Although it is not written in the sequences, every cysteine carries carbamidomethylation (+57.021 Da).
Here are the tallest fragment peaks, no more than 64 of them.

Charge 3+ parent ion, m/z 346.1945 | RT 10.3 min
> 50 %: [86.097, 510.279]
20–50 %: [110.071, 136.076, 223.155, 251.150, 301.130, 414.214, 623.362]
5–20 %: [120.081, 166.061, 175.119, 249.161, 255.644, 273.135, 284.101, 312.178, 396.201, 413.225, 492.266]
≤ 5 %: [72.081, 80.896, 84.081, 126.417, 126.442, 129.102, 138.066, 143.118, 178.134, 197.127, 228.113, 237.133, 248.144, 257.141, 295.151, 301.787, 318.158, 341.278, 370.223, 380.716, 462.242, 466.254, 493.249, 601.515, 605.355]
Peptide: LYHLPTHR, 99%
Modified residues: none; Chemical formula: C48H73N15O11; Calculated mass: 1035.5614 Da; Precursor neutral mass: 1035.562 Da
Marked peaks: 86.097 [L/I immonium], 110.071 [H immonium], 136.076 [Y immonium], 175.119 [y1], 223.155 [internal HL-28], 249.161 [a2], 251.150 [internal HL], 255.644 [y4^2], 273.135 [internal YH-28], 295.151 [y2-17], 301.130 [internal YH], 312.178 [y2], 380.716 [y6^2], 396.201 [b3-18], 413.225 [y3], 414.214 [b3], 462.242 [y7^2], 492.266 [y4-18], 493.249 [y4-17], 510.279 [y4], 605.355 [y5-18], 623.362 [y5]

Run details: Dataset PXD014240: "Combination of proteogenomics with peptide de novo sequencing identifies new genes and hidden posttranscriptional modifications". The analysed material came from Sordaria macrospora. Conditions of this sample: strain: R19027 (wild type); genotype: wild type; genome: PRJNA391581; material: mycelium; time: 7 days; medium: BMM liquid medium; method: trypsin digestion, pH 8. Protease for the digest: trypsin.